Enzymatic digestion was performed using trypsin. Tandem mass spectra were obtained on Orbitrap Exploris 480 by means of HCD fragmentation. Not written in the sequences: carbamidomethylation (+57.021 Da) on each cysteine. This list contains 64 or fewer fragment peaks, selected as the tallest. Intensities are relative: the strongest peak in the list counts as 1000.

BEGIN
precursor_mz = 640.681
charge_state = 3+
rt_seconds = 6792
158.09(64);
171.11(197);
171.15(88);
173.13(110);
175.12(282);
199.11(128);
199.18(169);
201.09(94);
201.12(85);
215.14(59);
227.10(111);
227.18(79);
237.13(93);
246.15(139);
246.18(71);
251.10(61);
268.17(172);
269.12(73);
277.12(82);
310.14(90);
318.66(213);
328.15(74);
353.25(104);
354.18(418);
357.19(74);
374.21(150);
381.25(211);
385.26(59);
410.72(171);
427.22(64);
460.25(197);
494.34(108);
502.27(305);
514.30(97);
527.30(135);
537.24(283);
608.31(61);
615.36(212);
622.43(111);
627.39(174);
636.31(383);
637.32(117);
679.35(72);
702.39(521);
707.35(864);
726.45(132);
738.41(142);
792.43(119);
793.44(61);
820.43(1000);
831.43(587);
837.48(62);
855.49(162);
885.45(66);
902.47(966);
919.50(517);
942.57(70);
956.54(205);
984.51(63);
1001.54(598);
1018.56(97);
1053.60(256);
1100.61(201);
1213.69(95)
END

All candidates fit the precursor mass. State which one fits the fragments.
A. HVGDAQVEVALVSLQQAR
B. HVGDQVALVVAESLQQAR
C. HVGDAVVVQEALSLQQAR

Option B.

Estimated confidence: near certain
Explained peaks:
158.09	y1-NH3
171.11	internal VA
173.13	internal SL-CO
175.12	y1
201.09	internal AE
201.12	internal SL
237.13	b2
246.15	y2
269.12	b5++
310.14	b6-NH3++
318.66	b6++
354.18	b7++
357.19	y3-NH3
374.21	y3
410.72	b8++
460.25	b9++
502.27	y4
537.24	b5
615.36	y5
636.31	b6
679.35	a7
702.39	y6
707.35	b7
820.43	b8
831.43	y7
885.45	y8-NH3
902.47	y8
919.50	b9
984.51	y9-NH3
1001.54	y9
1018.56	b10
1100.61	y10
1213.69	y11